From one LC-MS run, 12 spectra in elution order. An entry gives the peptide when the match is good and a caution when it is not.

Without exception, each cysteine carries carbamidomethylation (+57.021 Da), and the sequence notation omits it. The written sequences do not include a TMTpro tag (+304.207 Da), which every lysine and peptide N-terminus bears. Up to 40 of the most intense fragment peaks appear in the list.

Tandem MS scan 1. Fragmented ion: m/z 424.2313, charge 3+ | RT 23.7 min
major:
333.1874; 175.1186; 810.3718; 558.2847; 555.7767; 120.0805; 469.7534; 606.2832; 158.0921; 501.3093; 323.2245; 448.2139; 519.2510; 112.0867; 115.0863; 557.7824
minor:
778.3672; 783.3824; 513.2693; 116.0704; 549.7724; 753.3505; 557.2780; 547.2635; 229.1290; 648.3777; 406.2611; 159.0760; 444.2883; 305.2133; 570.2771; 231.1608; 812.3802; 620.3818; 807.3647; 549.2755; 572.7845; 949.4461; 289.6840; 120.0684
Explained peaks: 112.0867 [imm R-NH3]; 120.0805 [imm F]; 158.0921 [y1-NH3]; 159.0760 [internal-SA]; 175.1186 [y1]; 229.1290 [y2-NH3]; 231.1608 [b1²⁺]; 305.2133 [intact tag]; 333.1874 [y3]; 448.2139 [y4]; 469.7534 [b6²⁺]; 501.3093 [b2-NH3]; 513.2693 [b7²⁺]; 519.2510 [y5]; 606.2832 [y6]; 648.3777 [b3-NH3]; 753.3505 [y7]; 810.3718 [y8]
Proposed sequence: RGFSAN(deam)SAR (prob. 0.99)
Theoretical neutral mass: 1269.6750 Da
Precursor error: -2.3 ppm
Precursor neutral mass: 1269.672 Da

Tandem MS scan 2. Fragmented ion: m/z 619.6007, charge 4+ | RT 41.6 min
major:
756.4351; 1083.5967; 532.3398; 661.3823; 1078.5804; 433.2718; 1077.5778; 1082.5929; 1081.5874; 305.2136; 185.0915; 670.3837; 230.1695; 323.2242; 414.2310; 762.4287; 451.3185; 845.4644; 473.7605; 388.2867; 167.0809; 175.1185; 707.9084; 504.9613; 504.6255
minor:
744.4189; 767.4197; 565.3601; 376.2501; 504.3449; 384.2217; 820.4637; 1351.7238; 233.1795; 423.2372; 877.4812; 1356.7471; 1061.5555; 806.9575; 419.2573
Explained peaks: 167.0809 [internal-PS-H2O]; 185.0915 [internal-PS]; 305.2136 [intact tag]; 376.2501 [b1]; 433.2718 [b2]; 451.3185 [y1]; 504.3449 [a3]; 504.6255 [y8³⁺]; 504.9613 [y8³⁺ M+1]; 532.3398 [b3]; 565.3601 [y2]; 661.3823 [b4]; 707.9084 [y7²⁺]; 744.4189 [b5-H2O]; 756.4351 [y8²⁺]; 762.4287 [b5]; 767.4197 [y4]; 806.9575 [y9²⁺]; 845.4644 [b6-H2O]
Proposed sequence: AGVETTTPSKQSN(deam)NK (prob. 0.90)
Theoretical neutral mass: 2474.3798 Da
Precursor error: -2.5 ppm
Precursor neutral mass: 2474.374 Da

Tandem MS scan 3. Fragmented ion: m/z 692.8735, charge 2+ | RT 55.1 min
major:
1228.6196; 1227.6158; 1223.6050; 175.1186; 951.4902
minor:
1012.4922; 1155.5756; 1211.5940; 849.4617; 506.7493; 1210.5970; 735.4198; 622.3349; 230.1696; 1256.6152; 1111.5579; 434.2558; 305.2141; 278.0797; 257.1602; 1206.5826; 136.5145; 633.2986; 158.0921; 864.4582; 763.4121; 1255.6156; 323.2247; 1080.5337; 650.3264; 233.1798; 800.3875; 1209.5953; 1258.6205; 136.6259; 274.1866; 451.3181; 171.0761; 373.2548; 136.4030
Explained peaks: 158.0921 [y1-NH3]; 175.1186 [y1]; 257.1602 [y2-NH3]; 274.1866 [y2]; 305.2141 [intact tag]; 373.2548 [y3]; 434.2558 [b1]; 622.3349 [b3]; 633.2986 [y5-NH3]; 650.3264 [y5]; 735.4198 [b4]; 763.4121 [y6]; 849.4617 [b5]; 864.4582 [y7]; 951.4902 [y8]; 1012.4922 [b6]; 1111.5579 [b7]
Proposed sequence: ESTLNM(diox)VVR (prob. 0.90)
Theoretical neutral mass: 1383.7353 Da
Precursor error: -2.0 ppm
Precursor neutral mass: 1383.732 Da

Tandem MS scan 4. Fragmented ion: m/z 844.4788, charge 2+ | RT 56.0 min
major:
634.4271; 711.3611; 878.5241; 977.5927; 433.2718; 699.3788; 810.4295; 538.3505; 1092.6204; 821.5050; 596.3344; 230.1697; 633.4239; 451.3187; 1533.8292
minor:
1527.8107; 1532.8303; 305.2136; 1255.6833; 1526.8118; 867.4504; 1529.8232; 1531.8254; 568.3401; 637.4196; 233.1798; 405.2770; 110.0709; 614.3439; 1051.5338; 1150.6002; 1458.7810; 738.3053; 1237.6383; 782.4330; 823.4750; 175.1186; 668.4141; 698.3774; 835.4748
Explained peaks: 305.2136 [intact tag]; 405.2770 [a1]; 433.2718 [b1]; 451.3187 [y1]; 538.3505 [y2]; 568.3401 [a2]; 596.3344 [b2]; 637.4196 [y3]; 711.3611 [b3]; 782.4330 [a4]; 810.4295 [b4]; 821.5050 [y5]; 835.4748 [precursor-H2O²⁺]; 867.4504 [b5]; 878.5241 [y6]; 977.5927 [y7]; 1051.5338 [b7]; 1092.6204 [y8]; 1150.6002 [b8]; 1237.6383 [b9]; 1255.6833 [y9]
Proposed sequence: QYN(deam)VGPSVSK (prob. 0.99)
Theoretical neutral mass: 1686.9438 Da
Precursor error: -0.4 ppm
Precursor neutral mass: 1686.943 Da

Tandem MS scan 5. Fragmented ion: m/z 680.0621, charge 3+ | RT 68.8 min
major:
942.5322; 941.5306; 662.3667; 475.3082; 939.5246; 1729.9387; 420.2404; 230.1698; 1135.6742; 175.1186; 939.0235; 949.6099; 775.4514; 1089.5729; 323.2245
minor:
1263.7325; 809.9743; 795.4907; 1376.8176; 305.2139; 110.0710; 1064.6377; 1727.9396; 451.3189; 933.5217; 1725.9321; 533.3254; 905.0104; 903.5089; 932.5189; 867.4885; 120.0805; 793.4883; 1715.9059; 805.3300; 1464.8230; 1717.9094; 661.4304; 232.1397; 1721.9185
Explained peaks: -
Proposed sequence: unidentified
Precursor neutral mass: 2037.164 Da

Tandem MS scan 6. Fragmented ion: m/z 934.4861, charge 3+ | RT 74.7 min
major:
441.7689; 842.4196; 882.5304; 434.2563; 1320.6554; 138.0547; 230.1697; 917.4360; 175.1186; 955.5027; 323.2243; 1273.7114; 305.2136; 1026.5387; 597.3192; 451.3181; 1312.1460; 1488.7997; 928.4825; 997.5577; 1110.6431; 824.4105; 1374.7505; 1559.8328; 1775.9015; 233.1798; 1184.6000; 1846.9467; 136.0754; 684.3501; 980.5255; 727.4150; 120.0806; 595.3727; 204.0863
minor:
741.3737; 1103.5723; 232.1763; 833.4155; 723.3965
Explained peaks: 136.0754 [imm Y]; 175.1186 [y1]; 305.2136 [intact tag]; 434.2563 [b1]; 441.7689 [y5²⁺]; 597.3192 [b2]; 684.3501 [b3]; 741.3737 [b4]; 824.4105 [b5-H2O]; 842.4196 [b5]; 882.5304 [y5]; 928.4825 [precursor-H2O³⁺]; 955.5027 [b6]; 980.5255 [y15²⁺]; 997.5577 [y6]; 1026.5387 [b7]; 1110.6431 [y7]; 1184.6000 [y19²⁺]; 1273.7114 [y8]; 1374.7505 [y9]; 1488.7997 [y10]; 1559.8328 [y11]; 1775.9015 [y13]; 1846.9467 [y14]
Proposed sequence: EYSGTIASEANTYLN(deam)SKSTR (prob. 0.99)
Theoretical neutral mass: 2800.4376 Da
Precursor error: -0.4 ppm
Precursor neutral mass: 2800.436 Da

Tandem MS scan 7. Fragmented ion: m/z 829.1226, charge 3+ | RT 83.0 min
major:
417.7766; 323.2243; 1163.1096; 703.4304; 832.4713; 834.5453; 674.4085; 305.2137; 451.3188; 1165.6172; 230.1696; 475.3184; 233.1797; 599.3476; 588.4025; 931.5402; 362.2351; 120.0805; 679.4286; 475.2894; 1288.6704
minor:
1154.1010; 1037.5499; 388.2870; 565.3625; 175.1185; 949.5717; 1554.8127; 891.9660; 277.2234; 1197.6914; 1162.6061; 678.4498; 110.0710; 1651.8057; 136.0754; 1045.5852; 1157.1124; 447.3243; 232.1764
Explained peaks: 120.0805 [imm F]; 305.2137 [intact tag]; 362.2351 [b1]; 417.7766 [y4²⁺]; 447.3243 [a2]; 451.3188 [y1]; 475.2894 [y5²⁺]; 475.3184 [b2]; 565.3625 [y2]; 588.4025 [b3]; 599.3476 [y7²⁺]; 678.4498 [y3]; 703.4304 [b4]; 832.4713 [b5]; 834.5453 [y4]; 891.9660 [y12²⁺]; 931.5402 [b6]; 949.5717 [y5]; 1045.5852 [b7]; 1197.6914 [y7]; 1288.6704 [b9]; 1554.8127 [y10]; 1651.8057 [b12]
Proposed sequence: GLIDEVNQDFTN(deam)RINK (prob. 0.99)
Theoretical neutral mass: 2484.3469 Da
Precursor error: -0.4 ppm
Precursor neutral mass: 2484.346 Da

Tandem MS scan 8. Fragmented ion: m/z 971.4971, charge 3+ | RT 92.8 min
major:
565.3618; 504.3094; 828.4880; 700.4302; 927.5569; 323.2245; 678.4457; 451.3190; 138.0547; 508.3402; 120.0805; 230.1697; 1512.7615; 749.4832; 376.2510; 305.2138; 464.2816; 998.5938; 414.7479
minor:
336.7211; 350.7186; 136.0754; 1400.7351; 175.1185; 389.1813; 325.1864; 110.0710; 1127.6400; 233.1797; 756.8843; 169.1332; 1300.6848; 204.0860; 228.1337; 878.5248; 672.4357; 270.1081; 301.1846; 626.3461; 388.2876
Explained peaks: 120.0805 [imm F]; 228.1337 [internal-VQ]; 270.1081 [internal-PDG]; 305.2138 [intact tag]; 325.1864 [internal-QPV]; 376.2510 [b1]; 451.3190 [y1]; 504.3094 [b2]; 508.3402 [y2]; 565.3618 [y3]; 672.4357 [a4]; 678.4457 [y4]; 700.4302 [b4]; 749.4832 [y5]; 756.8843 [y11²⁺]; 828.4880 [b5]; 878.5248 [y6]; 927.5569 [b6]; 998.5938 [b7]; 1127.6400 [b8]; 1300.6848 [y9]; 1400.7351 [b11]; 1512.7615 [y11]
Proposed sequence: AQPVQVAEGSEPDGFW(diox)EALGGK (prob. 0.85)
Theoretical neutral mass: 2911.4849 Da
Precursor error: -5.3 ppm
Precursor neutral mass: 2911.469 Da

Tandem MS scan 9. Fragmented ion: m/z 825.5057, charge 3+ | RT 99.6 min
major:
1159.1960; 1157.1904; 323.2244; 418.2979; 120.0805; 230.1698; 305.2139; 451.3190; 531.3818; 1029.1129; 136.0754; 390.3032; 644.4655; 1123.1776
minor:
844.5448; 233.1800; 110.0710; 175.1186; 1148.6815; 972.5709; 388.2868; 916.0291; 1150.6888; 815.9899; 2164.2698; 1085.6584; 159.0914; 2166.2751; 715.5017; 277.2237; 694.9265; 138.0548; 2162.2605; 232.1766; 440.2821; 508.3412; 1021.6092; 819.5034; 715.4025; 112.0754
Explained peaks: -
Proposed sequence: no reliable match
Precursor neutral mass: 2473.495 Da

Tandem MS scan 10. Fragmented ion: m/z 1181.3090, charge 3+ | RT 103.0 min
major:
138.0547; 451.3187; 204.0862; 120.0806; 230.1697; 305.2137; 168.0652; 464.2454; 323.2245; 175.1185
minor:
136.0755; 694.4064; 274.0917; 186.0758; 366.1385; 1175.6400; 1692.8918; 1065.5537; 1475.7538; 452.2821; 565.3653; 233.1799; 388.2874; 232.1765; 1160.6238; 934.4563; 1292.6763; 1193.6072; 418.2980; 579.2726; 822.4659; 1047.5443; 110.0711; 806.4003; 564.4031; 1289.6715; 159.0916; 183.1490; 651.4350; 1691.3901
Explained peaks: 120.0806 [imm F]; 159.0916 [imm W]; 175.1185 [y1]; 305.2137 [intact tag]; 452.2821 [b1]; 464.2454 [y4]; 565.3653 [b2]; 579.2726 [y5]; 694.4064 [b3]; 806.4003 [y7]; 822.4659 [b4]; 934.4563 [y8]; 1047.5443 [y9]; 1065.5537 [b6]; 1160.6238 [y10]; 1175.6400 [precursor-NH3³⁺]; 1193.6072 [b7]; 1289.6715 [y11]; 1292.6763 [b8]; 1475.7538 [y12]
Proposed sequence: FLEQQN(deam)QVLQTKWELLQQVDTSTR (prob. 0.80); alternatively FLEQQ(deam)NQVLQTKWELLQQVDTSTR (prob. 0.15)
Localization is not certain.
Precursor neutral mass: 3540.905 Da

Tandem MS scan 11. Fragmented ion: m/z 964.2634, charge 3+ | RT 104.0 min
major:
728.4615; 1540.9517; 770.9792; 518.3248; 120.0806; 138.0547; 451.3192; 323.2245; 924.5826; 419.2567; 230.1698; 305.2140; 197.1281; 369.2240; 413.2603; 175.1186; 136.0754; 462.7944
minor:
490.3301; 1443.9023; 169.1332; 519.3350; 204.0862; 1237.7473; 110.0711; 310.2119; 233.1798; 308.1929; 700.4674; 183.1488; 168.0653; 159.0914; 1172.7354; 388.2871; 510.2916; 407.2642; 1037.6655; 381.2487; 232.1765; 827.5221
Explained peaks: -
Proposed sequence: unidentified
Precursor neutral mass: 2889.768 Da

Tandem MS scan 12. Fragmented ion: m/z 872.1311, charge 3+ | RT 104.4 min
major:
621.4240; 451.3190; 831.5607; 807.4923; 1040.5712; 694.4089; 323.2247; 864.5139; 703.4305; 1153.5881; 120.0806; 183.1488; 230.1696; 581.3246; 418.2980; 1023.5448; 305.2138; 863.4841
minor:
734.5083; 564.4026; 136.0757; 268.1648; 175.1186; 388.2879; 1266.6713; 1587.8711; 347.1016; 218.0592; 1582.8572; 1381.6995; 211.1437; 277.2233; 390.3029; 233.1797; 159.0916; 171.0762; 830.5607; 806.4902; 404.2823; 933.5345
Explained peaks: 120.0806 [imm F]; 183.1488 [internal-PL-CO]; 211.1437 [internal-PL]; 218.0592 [internal-GC]; 268.1648 [internal-PLG]; 305.2138 [intact tag]; 347.1016 [internal-GCE]; 451.3190 [y1]; 564.4026 [y2]; 581.3246 [b2]; 621.4240 [y3]; 694.4089 [b3]; 734.5083 [y4]; 807.4923 [b4]; 831.5607 [y5]; 864.5139 [b5]; 1153.5881 [b7]; 1266.6713 [b8]; 1381.6995 [b9]
Proposed sequence: FELLGCELN(deam)GCANPLGLK (prob. 0.95)
Theoretical neutral mass: 2613.3792 Da
Precursor error: -2.9 ppm
Precursor neutral mass: 2613.371 Da

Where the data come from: The sample was sourced from Homo sapiens. Protein digestion was performed with trypsin. MS2 spectra: HCD, acquired on Orbitrap Exploris 480.